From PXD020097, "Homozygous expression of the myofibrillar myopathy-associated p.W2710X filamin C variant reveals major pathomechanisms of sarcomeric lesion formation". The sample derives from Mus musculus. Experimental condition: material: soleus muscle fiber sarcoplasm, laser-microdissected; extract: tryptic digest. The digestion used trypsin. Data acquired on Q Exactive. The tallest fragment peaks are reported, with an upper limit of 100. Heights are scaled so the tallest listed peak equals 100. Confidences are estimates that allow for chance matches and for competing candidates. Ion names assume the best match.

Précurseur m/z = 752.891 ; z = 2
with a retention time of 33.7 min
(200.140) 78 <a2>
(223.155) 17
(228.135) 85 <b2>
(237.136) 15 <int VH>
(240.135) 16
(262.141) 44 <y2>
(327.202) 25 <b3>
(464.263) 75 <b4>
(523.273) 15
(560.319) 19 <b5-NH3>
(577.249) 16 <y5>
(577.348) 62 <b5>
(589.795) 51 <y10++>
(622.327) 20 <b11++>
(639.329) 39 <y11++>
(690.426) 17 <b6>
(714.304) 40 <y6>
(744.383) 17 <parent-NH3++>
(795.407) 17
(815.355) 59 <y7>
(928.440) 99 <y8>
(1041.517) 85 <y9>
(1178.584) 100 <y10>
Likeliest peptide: NLVHIITHGEEKD (near certain, 99%)
PTMs: none
Calculated monoisotopic mass: 1503.7682 Da
Intensity explained: 94%
Backbone bonds with an ion: 8 of 12